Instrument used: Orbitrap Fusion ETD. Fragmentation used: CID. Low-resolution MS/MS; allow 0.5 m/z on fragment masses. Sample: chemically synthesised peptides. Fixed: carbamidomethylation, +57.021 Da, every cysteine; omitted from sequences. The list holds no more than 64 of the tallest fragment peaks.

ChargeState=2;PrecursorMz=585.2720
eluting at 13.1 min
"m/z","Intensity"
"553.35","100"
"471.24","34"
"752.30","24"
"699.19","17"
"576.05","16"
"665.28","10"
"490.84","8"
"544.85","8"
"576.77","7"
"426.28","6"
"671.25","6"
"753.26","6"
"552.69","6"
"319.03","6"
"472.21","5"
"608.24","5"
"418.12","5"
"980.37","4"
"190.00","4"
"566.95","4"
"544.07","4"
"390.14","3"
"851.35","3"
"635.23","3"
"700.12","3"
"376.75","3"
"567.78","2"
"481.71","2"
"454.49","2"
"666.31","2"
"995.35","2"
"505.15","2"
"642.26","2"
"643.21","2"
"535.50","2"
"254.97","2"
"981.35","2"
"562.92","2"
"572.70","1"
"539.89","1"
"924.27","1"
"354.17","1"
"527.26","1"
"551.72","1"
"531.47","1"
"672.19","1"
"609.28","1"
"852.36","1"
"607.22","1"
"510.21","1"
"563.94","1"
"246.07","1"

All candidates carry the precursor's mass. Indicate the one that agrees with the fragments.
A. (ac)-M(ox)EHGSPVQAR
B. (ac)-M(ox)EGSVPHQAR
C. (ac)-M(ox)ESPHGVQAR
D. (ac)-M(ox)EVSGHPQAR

Candidate D: (ac)-M(ox)EVSGHPQAR. Number of matched b and y ions: 9 for A, 11 for B, 9 for C and 17 for D.

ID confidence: near certain, 99%
Identified fragments: b1 = 190.00 | y2 = 246.07 | b2 = 319.03 | y7++ = 376.75 | a3 = 390.14 | b3 = 418.12 | y8++ = 426.28 | y4 = 471.24 | y4 M+1 = 472.21 | y9-H2O++ = 481.71 | y9++ = 490.84 | b5-H2O = 544.07 | precursor-H2O++ = 576.05 | y5 = 608.24 | y5 M+1 = 609.28 | y6 = 665.28 | y6 M+1 = 666.31 | a6 = 671.25 | b6 = 699.19 | b6 M+1 = 700.12 | y7 = 752.30 | y7 M+1 = 753.26 | y8 = 851.35 | y8 M+1 = 852.36 | b8 = 924.27 | y9 = 980.37 | y9 M+1 = 981.35 | b9 = 995.35